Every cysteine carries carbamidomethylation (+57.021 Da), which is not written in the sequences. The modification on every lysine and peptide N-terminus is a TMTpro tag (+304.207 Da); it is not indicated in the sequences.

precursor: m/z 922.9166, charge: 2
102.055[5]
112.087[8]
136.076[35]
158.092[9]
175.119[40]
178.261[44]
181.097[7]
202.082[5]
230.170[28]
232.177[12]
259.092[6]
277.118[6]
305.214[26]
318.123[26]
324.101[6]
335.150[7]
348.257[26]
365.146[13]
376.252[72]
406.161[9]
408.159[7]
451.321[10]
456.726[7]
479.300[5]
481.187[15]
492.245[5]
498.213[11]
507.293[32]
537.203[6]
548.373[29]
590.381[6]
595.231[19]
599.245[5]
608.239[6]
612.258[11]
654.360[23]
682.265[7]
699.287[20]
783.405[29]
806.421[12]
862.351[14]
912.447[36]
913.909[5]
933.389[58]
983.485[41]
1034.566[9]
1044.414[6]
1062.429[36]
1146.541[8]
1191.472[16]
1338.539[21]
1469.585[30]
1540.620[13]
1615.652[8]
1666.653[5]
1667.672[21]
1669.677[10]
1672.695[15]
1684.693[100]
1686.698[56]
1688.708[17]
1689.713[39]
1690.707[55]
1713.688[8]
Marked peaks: b1 at 376.252, y7 at 933.389, b6 at 983.485, y1 at 175.119, y8 at 1062.429, b5 at 912.447, Y immonium at 136.076, b2 at 507.293, y11 at 1469.585, b4 at 783.405, a1 at 348.257, y2-17 at 318.123, whole tag at 305.214, b3 at 654.360, y10 at 1338.539, y5 at 699.287, y4-17 at 595.231, y9 at 1191.472, y3-17 at 481.187, y6 at 862.351, YSN internal at 365.146, y3 at 498.213, y4 at 612.258, y1-17 at 158.092, FEE internal at 406.161, R-17 immonium at 112.087, b7 at 1146.541, y5-17 at 682.265, MFE internal at 408.159, y2 at 335.150, YC internal at 324.101, EE internal at 259.092, MFEE internal at 537.203, y8-18 at 1044.414, FE internal at 277.118, precursor-18^2 at 913.909, E immonium at 102.055, a2 at 479.300, SN internal at 202.082
Top hit: AMFEEAYSNYCR
Match confidence: 99%
Next best: -
Chemical formula: C74[13C]7H118N18[15N]2O25S2 | Matched intensity: 59% | Backbone bonds with an ion: 11 of 11 | From protein: Atypical kinase COQ8A, mitochondrial (Coq8a, Q60936) | Position in protein: 628-639

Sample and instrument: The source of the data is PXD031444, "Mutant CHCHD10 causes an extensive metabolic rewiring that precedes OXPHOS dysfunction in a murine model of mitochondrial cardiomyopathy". The sample was obtained from Mus musculus. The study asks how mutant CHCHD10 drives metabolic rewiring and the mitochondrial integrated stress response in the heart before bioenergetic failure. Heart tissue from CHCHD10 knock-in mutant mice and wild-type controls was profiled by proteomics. The sample: material: heart. Digested with trypsin. The instrument was Orbitrap Fusion Lumos, and the fragmentation method was HCD.